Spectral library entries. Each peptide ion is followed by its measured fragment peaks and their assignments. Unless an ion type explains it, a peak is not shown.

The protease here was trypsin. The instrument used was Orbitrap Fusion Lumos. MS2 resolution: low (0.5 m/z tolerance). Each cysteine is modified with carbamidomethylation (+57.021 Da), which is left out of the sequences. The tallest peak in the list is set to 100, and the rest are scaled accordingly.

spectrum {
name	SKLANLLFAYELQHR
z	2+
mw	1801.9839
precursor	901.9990
# m/z	Abundance	assignment
175.1	12.4	y1
497.3	14.0	b5-NH3
553.4	15.8	y4
627.4	17.1	b6
665.4	14.7	y5-NH3
682.4	16.8	y5
712.6	12.3	a7
740.5	13.1	b7
845.4	35.1	y6
916.5	47.1	y7
1063.6	100.0	y8
1121.7	16.0	b10
1158.7	15.1	y9-H2O
1176.7	85.7	y9
1289.7	35.9	y10
1403.8	40.3	y11
1474.8	43.1	y12
}
Assignment confidence: 98%

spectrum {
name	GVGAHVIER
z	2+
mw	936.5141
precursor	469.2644
# m/z	Abundance	assignment
175.1	9.8	y1
214.2	11.2	b3
285.2	2.3	b4
287.2	2.0	y2-NH3
304.2	5.0	y2
327.4	50.3	y5²⁺
362.9	12.9	y6²⁺
391.4	71.6	y7²⁺
394.3	9.8	a5
417.3	27.4	y3
422.2	13.0	b5
440.9	16.8	y8²⁺
460.5	16.8	precursor-H2O²⁺
516.4	52.5	y4
521.3	9.9	b6
634.4	4.7	b7
653.4	60.4	y5
724.4	11.2	y6
763.5	8.1	b8
781.5	100.0	y7
}
Assignment confidence: 99%

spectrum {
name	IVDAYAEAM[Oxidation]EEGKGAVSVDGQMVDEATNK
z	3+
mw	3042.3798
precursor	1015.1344
# m/z	Abundance	assignment
185.3	28.8	a2
213.3	15.7	b2
261.3	8.1	y2
328.3	32.8	b3
362.3	13.6	y3
371.3	7.2	a4
399.4	20.6	b4
433.3	20.3	y4
534.4	16.9	a5
544.4	8.1	b5-H2O or y5-H2O
562.4	35.0	y5 or b5
633.5	8.6	b6
659.4	7.7	y6-H2O
677.4	42.7	y6
762.5	11.1	b7
776.5	38.9	y7
833.5	8.9	b8
889.5	12.6	y8-H2O
903.8	11.3	y18²⁺
907.6	35.9	y8
944.6	7.3	y27³⁺
962.6	12.7	b9-H2O
976.5	7.8	b19²⁺
980.6	7.7	b9
1018.5	12.5	y9-NH3
1032.7	9.4	y20²⁺
1035.6	10.3	y9
1074.5	14.0	y10-H2O
1092.6	75.6	y10
1141.8	25.0	y22²⁺
1190.7	19.6	y11-NH3
1207.6	100.0	y11
1232.9	13.9	b24-H2O²⁺ or y24-H2O²⁺
1241.9	47.9	b24²⁺ or y24²⁺
1306.7	29.2	y12
1358.9	23.1	y26²⁺
1375.8	27.6	y13-H2O
1393.7	91.6	y13
1465.9	10.2	y28²⁺
1474.7	6.8	y14-H2O
1492.8	31.4	y14
1551.8	16.6	b15
1563.8	12.5	y15
1620.8	42.7	y16
1650.8	9.8	b16
1805.9	17.1	y18
}
Assignment confidence: 99%

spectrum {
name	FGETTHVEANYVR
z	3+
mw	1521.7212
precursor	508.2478
# m/z	Abundance	assignment
175.2	4.2	y1
205.2	5.2	b2
435.3	3.6	b4
437.4	5.0	y3
494.5	22.0	y8²⁺
502.4	12.5	precursor-H2O³⁺
536.3	7.2	b5
544.7	8.8	y9²⁺
595.5	16.9	y10²⁺
622.5	14.3	y5
651.0	17.8	y11-H2O²⁺
659.8	11.2	y11²⁺
673.4	5.2	b6
679.6	20.1	y12-H2O²⁺
688.6	100.0	y12²⁺
751.4	36.9	y6
850.5	32.1	y7
987.5	13.4	y8
1088.7	4.9	y9
}
Assignment confidence: 99%